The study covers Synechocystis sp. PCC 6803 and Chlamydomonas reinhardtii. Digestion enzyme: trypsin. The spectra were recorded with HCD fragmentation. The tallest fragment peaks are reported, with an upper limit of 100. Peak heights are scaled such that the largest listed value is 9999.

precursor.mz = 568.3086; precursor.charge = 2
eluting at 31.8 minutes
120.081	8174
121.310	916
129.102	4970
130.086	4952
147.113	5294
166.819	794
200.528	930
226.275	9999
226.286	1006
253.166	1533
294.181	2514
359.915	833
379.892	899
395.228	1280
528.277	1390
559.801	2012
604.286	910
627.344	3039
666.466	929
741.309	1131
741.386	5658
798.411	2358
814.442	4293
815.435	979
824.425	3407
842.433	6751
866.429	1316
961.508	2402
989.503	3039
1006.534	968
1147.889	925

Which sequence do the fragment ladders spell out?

The precursor's neutral mass is 1134.603 Da, given m/z 568.3086 and charge 2+.

From a start of water plus a proton (19.018), the y ions read from the C-terminal end:
y1 147.113: +128.095 = K
y2 294.181: +147.068 = F
y3 395.228: +101.047 = T
y? 866.429: +471.201 = a gap, left open
Whole peptide (MH+) minus the last y ion: 269.18 = a gap, perhaps L/I + R

Beginning at a proton (1.007), read the b ions from the N-terminus:
b? 528.277: +527.270 = a gap, left open
b? 627.344: +99.067 = V
b? 741.386: +114.042 = N
b? 842.433: +101.047 = T
b? 989.503: +147.070 = F
Delta (MH+ - H2O - last b): 128.10 = K

Given the precursor mass, the b ion at 528.277 and the y ion at 866.429 break bonds that are 258.09 apart: perhaps E + E

So far the sequence reads <gap 269.18><gap 258.09>VNTFK, with masses in place of the unread parts.

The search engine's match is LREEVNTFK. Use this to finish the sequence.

- LR: calculated 269.185, observed 269.18
- EE: calculated 258.085, observed 258.09
The peptide's calculated mass is 1134.603 Da.

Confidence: very strong, 99%
What each peak is: 120.08 immonium F, 129.10 y1-H2O, 130.09 y1-NH3, 147.11 y1, 253.17 b2-NH3, 294.18 y2, 395.23 y3, 528.28 b4, 627.34 b5, 741.39 b6, 814.44 a7, 824.43 b7-H2O, 842.43 b7, 866.43 y7, 961.51 a8, 989.50 b8